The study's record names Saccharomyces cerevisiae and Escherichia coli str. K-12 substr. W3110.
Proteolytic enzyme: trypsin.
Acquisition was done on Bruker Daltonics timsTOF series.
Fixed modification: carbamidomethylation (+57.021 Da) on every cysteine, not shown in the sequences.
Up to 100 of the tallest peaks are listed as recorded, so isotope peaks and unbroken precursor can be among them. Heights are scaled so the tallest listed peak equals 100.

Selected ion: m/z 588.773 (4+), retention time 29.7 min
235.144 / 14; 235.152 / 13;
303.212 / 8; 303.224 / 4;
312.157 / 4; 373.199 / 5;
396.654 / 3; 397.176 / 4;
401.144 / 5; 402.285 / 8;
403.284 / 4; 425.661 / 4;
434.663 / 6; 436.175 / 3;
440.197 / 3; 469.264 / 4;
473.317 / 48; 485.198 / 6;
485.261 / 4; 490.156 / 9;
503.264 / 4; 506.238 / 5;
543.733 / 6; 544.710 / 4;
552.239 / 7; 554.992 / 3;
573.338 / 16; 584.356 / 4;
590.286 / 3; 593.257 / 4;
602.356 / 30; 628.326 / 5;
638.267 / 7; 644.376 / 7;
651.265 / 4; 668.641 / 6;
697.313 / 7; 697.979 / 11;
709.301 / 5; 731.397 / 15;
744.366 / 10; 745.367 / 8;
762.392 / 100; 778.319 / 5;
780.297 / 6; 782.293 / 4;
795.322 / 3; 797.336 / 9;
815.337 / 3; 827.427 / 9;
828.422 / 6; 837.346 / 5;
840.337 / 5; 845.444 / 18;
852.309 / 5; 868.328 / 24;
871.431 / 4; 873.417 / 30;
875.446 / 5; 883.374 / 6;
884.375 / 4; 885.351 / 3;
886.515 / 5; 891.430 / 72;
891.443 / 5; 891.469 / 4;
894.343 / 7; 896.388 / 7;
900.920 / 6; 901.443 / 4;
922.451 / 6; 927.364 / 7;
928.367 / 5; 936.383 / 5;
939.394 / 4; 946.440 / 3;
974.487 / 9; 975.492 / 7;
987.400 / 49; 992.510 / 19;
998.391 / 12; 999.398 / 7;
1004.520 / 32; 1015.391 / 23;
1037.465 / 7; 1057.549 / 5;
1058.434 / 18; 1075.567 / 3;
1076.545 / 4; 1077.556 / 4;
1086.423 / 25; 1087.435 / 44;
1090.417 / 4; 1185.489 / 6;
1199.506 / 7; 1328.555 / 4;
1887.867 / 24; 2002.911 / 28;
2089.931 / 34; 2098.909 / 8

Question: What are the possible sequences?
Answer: YVSDSFRDCFALECEAVKR - confident

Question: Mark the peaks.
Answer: 235.144 [a2], 303.212 [y2], 402.285 [y3], 473.317 [y4], 490.156 [internal ECEA], 552.239 [b5], 584.356 [y5-H2O], 602.356 [y5], 697.313 [y17+++], 744.366 [y6-H2O], 745.367 [y6-H2O M+1], 762.392 [y6], 873.417 [y7-H2O], 891.430 [y7], 900.920 [y14++], 1004.520 [y8], 1057.549 [y9-H2O], 1075.567 [y9], 1887.867 [y15], 2002.911 [y16], 2089.931 [y17]

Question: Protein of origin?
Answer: Phosphoenolpyruvate synthase (ppsA, P23538, Escherichia coli), residues 613 to 631.

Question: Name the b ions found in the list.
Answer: b5.

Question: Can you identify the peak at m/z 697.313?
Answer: m/z 697.313 is due to y17+++, that is, the last 17 residues (SDSFRDCFALECEAVKR), charge 3+.

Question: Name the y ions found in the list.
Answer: y2, y3, y4, y5, y6, y7, y8, y9, y14, y15, y16 and y17.